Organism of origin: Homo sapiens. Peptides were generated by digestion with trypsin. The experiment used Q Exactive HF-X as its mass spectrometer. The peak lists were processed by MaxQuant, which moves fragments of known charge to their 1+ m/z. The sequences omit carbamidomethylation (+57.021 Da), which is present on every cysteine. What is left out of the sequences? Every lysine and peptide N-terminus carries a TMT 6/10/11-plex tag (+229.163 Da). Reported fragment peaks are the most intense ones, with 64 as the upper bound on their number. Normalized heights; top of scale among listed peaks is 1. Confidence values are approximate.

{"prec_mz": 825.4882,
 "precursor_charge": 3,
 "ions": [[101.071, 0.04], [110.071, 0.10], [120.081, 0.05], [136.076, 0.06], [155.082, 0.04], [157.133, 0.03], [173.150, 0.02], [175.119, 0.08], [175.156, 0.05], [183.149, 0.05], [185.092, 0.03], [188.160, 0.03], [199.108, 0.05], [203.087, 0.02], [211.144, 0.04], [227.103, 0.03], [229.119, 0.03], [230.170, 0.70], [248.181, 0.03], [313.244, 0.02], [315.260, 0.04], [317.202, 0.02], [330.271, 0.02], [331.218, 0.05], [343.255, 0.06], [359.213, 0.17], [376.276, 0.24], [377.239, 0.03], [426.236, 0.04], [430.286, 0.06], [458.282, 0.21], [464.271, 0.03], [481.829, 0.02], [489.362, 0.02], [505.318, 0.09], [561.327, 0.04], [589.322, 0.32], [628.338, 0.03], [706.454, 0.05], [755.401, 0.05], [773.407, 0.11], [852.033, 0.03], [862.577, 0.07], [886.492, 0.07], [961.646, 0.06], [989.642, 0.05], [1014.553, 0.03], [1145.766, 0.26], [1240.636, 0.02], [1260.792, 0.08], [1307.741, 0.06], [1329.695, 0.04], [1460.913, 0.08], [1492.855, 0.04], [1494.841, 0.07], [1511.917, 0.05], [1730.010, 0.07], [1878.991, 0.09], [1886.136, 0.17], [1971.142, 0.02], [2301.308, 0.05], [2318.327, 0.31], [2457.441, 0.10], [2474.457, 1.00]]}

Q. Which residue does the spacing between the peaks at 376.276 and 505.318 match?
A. Gap 129.042: glutamate (E), residue mass 129.043.

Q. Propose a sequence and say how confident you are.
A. EVMPSIQSLDALVKEK, near certain, 99%

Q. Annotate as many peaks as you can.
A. [(2474.46, "prec"), (230.17, "tag ion"), (589.32, "b3"), (1145.77, "y6"), (376.28, "y1"), (458.28, "b2"), (359.21, "b1"), (1886.14, "y13"), (773.41, "b5"), (505.32, "y2"), (1260.79, "y7"), (1460.91, "y9"), (862.58, "y3"), (886.49, "b6"), (430.29, "a2"), (961.65, "y4"), (755.40, "b5-18"), (331.22, "a1"), (1329.70, "b10"), (561.33, "a3"), (101.07, "immonium Q"), (426.24, "PSIQ internal"), (1014.55, "b7")]